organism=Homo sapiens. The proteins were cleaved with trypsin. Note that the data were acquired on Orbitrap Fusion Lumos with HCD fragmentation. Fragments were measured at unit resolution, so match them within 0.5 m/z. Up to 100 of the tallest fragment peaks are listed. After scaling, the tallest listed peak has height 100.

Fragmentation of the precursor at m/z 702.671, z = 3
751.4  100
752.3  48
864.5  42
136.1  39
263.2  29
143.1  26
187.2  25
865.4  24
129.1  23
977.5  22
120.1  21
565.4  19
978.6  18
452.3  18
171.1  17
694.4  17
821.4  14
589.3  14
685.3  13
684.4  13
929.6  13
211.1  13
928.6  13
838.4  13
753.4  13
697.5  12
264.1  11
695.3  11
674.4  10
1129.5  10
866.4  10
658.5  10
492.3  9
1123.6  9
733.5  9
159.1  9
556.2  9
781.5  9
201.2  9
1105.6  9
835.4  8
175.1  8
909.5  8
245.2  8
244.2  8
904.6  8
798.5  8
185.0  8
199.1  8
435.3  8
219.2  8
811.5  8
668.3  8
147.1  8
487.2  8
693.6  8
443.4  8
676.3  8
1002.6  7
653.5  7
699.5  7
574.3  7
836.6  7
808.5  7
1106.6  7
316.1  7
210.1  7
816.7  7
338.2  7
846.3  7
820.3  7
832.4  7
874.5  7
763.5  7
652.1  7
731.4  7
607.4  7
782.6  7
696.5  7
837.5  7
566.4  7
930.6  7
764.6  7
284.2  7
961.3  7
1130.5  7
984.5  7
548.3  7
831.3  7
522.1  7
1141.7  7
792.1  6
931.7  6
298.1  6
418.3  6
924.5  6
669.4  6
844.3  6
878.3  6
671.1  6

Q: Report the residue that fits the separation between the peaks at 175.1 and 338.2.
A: The gap is 163.1, which matches tyrosine (Y), residue mass 163.1.

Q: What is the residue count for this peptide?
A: Peptide length = 18 residues.

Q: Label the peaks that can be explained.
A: 175.1 is y1 +R | 338.2 is y2 +Y | 452.3 is y3 +N | 694.4 is y5 +EI | 751.4 is y6 +G | 864.5 is y7 +L | 977.5 is y8 +L | 1105.6 is y9 +Q | 171.1 is b2 +AV | 435.3 is b4 +YT | 781.5 is b7 +CNE | 838.4 is b8 +G | 1129.5 is b10 +YQ | 548.3 is y4-NH3 | 676.3 is y5-H2O | 821.4 is b8-NH3 | 492.3 is b9-H2O++ | 556.2 is b10-H2O++ | 143.1 is a2 | 565.4 is y4 or b10++ | 136.1 is immonium Y | 752.3 is y6 isotope | 865.4 is y7 isotope | 1106.6 is y9 isotope | 1130.5 is b10 isotope

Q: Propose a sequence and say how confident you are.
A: AVYTCNEGYQLLGEINYR - firm

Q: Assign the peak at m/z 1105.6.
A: m/z 1105.6 = y9; the last 9 residues (QLLGEINYR), charge 1+.